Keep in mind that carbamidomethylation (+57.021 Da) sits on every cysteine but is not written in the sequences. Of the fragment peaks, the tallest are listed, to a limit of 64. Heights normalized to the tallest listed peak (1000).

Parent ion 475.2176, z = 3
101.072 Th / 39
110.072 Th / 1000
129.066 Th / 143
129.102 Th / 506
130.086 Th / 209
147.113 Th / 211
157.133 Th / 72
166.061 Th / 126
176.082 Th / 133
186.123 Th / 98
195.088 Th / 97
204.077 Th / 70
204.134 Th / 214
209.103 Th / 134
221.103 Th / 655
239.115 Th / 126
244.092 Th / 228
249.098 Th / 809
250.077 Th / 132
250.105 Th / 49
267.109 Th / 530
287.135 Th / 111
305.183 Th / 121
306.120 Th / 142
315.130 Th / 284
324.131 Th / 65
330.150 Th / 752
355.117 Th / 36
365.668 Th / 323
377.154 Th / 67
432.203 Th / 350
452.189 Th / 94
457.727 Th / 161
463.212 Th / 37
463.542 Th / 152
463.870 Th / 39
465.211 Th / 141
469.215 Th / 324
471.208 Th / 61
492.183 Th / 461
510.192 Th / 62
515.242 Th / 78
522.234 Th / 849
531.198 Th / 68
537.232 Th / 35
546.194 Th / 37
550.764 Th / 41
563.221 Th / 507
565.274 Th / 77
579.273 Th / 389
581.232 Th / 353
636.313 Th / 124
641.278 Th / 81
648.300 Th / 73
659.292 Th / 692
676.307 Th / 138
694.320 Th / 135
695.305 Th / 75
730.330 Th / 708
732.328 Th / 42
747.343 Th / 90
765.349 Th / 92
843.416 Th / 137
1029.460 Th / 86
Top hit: EHGADAIAHGCTGK
Assignment confidence: 0.99
Theoretical neutral mass: 1422.6310 Da
Precursor mass error: -0.0 ppm
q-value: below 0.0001
Source protein: Argininosuccinate synthase (argG, Q0RFB2)
Location: 108-121
Stretches of unproven order: none
Interpreted peaks: 110.07 = immonium H, 522.23 = y5, 249.10 = b2-H2O, 330.15 = y6++, 730.33 = y7, 659.29 = y6, 267.11 = b2, 563.22 = b6-H2O, 129.10 = y1-H2O, 492.18 = b5-H2O, 579.27 = y12++, 581.23 = b6, 432.20 = y13+++, 469.22 = precursor-H2O+++, 365.67 = y7++, 315.13 = internal-GADA, 244.09 = internal-GAD, 204.13 = y2, 147.11 = y1, 130.09 = y1-NH3, 457.73 = y9++, 129.07 = internal-GA, 306.12 = b3-H2O, 465.21 = y4, 676.31 = b7-H2O, 843.42 = y8, 694.32 = b7, 209.10 = internal-AH, 239.12 = a2, 305.18 = y3, 186.12 = y2-H2O, 195.09 = internal-HG, 765.35 = b8, 747.34 = b8-H2O, 641.28 = y6-H2O, 515.24 = y10++, 377.15 = b4-H2O, 324.13 = b3, 510.19 = b5, 550.76 = y11++, 101.07 = internal-GA-CO, 355.12 = internal-HGC

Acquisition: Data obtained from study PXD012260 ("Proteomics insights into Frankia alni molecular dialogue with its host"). Sample: Frankia alni ACN14a. Recorded for this sample: strain: ACN14a. enzyme=trypsin. Acquisition instrument: Q Exactive.